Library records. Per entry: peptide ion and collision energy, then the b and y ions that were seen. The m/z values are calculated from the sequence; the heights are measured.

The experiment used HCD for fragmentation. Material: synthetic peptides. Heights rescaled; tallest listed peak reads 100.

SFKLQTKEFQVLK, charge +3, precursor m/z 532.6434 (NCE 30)
{147.113, 62%}(y1) {235.108, 20%}(b2) {244.166, 3%}(y4^2) {260.197, 25%}(y2) {359.265, 8%}(y3) {363.203, 7%}(b3) {446.269, 3%}(y7^2) {476.287, 12%}(b4)
{481.769, 7%}(b8^2) {496.792, 7%}(y8^2) {555.303, 3%}(b9^2) {560.822, 8%}(y9^2) {604.345, 13%}(b5) {617.364, 48%}(y10^2) {619.332, 15%}(b10^2) {634.392, 17%}(y5)
{668.867, 18%}(b11^2) {681.411, 100%}(y11^2) {705.393, 8%}(b6) {725.409, 5%}(b12^2) {754.945, 7%}(y12^2) {763.435, 30%}(y6) {891.530, 5%}(y7) {992.578, 8%}(y8)

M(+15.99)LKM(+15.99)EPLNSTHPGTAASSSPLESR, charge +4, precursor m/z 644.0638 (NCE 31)
{175.119, 9%}(y1) {261.127, 7%}(b2) {262.151, 13%}(y2) {301.169, 57%}(y5^2) {344.685, 9%}(y6^2) {381.680, 20%}(b6^2) {389.222, 4%}(b3) {391.194, 19%}(y3)
{438.222, 6%}(b7^2) {490.236, 2%}(b13^3) {495.243, 6%}(b8^2) {504.278, 26%}(y4) {536.257, 6%}(b4) {571.276, 4%}(b16^3) {601.330, 100%}(y5) {630.315, 4%}(y13^2)
{657.813, 6%}(b11^2) {665.300, 11%}(b5) {688.362, 24%}(y6) {734.850, 4%}(b13^2) {762.352, 4%}(b6) {775.394, 20%}(y7) {785.374, 11%}(b14^2) {820.892, 19%}(b15^2)
{849.906, 6%}(y17^2) {856.411, 19%}(b16^2) {862.427, 13%}(y8) {875.437, 6%}(b7) {899.927, 6%}(b17^2) {943.443, 4%}(b18^2) {954.974, 4%}(y19^2) {989.479, 2%}(b8)
{1259.623, 2%}(y13) {1314.618, 4%}(b11)

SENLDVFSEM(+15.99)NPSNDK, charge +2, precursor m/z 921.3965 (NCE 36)
{147.113, 4%}(y1) {217.082, 52%}(b2) {262.140, 9%}(y2) {331.125, 49%}(b3) {376.183, 15%}(y3) {444.209, 10%}(b4) {463.215, 10%}(y4) {559.236, 18%}(b5)
{560.267, 100%}(y5) {642.282, 1%}(y11^2) {658.304, 7%}(b6) {674.310, 20%}(y6) {821.346, 11%}(y7) {950.388, 7%}(y8) {1037.420, 23%}(y9) {1184.489, 24%}(y10)
{1283.557, 6%}(y11) {1398.584, 6%}(y12)

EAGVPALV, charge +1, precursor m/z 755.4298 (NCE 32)
{201.087, 3%}(b2) {231.170, 31%}(y2) {258.108, 21%}(b3) {302.207, 5%}(y3) {357.177, 7%}(b4) {399.260, 100%}(y4) {454.230, 1%}(b5) {525.267, 3%}(b6)
{638.351, 3%}(b7)

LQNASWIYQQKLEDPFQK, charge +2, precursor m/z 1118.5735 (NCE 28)
{242.150, 15%}(b2) {275.171, 11%}(y2) {356.193, 11%}(b3) {422.240, 4%}(y3) {427.230, 6%}(b4) {514.262, 4%}(b5) {519.293, 100%}(y4) {634.320, 15%}(y5)
{700.341, 9%}(b6) {763.362, 9%}(y6) {813.425, 6%}(b7) {861.946, 4%}(y13^2) {876.446, 11%}(y7) {905.462, 15%}(y14^2) {940.981, 4%}(y15^2) {976.489, 2%}(b8)
{998.002, 15%}(y16^2) {1004.541, 13%}(y8) {1045.521, 2%}(b17^2) {1062.031, 4%}(y17^2) {1104.547, 4%}(b9) {1132.600, 9%}(y9) {1232.606, 2%}(b10) {1260.658, 11%}(y10)
{1360.701, 2%}(b11) {1423.722, 38%}(y11) {1473.785, 6%}(b12) {1536.806, 19%}(y12) {1602.828, 6%}(b13) {1717.854, 36%}(b14) {1722.885, 9%}(y13) {1809.917, 9%}(y14)
{1880.954, 2%}(y15)

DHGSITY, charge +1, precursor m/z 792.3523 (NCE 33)
{182.081, 7%}(y1) {253.093, 100%}(b2) {283.129, 11%}(y2) {310.115, 54%}(b3) {397.147, 72%}(b4) {510.231, 32%}(b5) {611.278, 14%}(b6) {677.325, 6%}(y6)

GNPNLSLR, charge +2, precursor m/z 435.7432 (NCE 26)
{172.072, 10%}(b2) {175.119, 2%}(y1) {288.203, 3%}(y2) {350.211, 100%}(y6^2) {375.235, 13%}(y3) {488.319, 9%}(y4) {602.362, 12%}(y5) {699.415, 39%}(y6)

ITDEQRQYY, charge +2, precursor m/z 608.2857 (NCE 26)
{182.081, 17%}(y1) {215.139, 40%}(b2) {330.166, 7%}(b3) {345.145, 21%}(y2) {436.217, 14%}(b7^2) {459.209, 4%}(b4) {473.203, 1%}(y3) {501.220, 2%}(y7^2)
{517.749, 14%}(b8^2) {551.744, 9%}(y8^2) {587.267, 2%}(b5) {629.304, 16%}(y4) {743.368, 8%}(b6) {757.363, 20%}(y5) {871.427, 32%}(b7) {886.405, 21%}(y6)
{1001.432, 100%}(y7) {1034.490, 14%}(b8) {1102.480, 67%}(y8)

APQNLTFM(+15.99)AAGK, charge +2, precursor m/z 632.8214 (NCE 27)
{147.113, 5%}(y1) {169.097, 12%}(b2) {204.134, 18%}(y2) {275.171, 8%}(y3) {297.156, 5%}(b3) {346.208, 8%}(y4) {411.199, 10%}(b4) {493.244, 6%}(y5)
{524.283, 16%}(b5) {548.776, 9%}(y10^2) {597.303, 100%}(y11^2) {625.330, 3%}(b6) {640.312, 16%}(y6) {741.360, 47%}(y7) {772.399, 2%}(b7) {854.444, 17%}(y8)
{919.434, 3%}(b8) {968.487, 38%}(y9) {990.471, 3%}(b9) {1061.508, 5%}(b10) {1096.546, 22%}(y10) {1118.530, 1%}(b11)

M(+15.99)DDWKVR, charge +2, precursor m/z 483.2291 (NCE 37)
{175.119, 63%}(y1) {263.070, 17%}(b2) {274.187, 59%}(y2) {294.684, 19%}(y4^2) {352.198, 11%}(y5^2) {378.097, 17%}(b3) {402.282, 67%}(y3) {409.711, 12%}(y6^2)
{564.176, 2%}(b4) {588.362, 100%}(y4) {703.389, 54%}(y5) {818.416, 32%}(y6)

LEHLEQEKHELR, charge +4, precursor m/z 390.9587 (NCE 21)
{243.134, 6%}(b2) {277.656, 13%}(y4^2) {288.203, 6%}(y2) {311.663, 3%}(b5^2) {341.703, 6%}(y5^2) {380.193, 10%}(b3) {382.196, 16%}(b9^3) {394.547, 10%}(y9^3)
{406.225, 3%}(y6^2) {417.246, 10%}(y3) {440.234, 84%}(y10^3) {470.254, 10%}(y7^2) {483.248, 100%}(y11^3) {534.775, 10%}(y8^2) {554.305, 6%}(y4) {591.317, 16%}(y9^2)

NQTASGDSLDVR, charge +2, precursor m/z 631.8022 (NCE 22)
{175.119, 6%}(y1) {243.109, 92%}(b2) {274.187, 23%}(y2) {344.156, 20%}(b3) {389.214, 7%}(y3) {415.194, 12%}(b4) {502.226, 9%}(b5) {502.298, 3%}(y4)
{510.751, 2%}(y10^2) {559.247, 2%}(b6) {574.781, 7%}(y11^2) {589.330, 11%}(y5) {674.274, 3%}(b7) {704.357, 8%}(y6) {761.379, 32%}(y7) {848.411, 68%}(y8)
{874.390, 2%}(b9) {919.448, 54%}(y9) {989.417, 6%}(b10) {1020.496, 100%}(y10) {1088.485, 1%}(b11)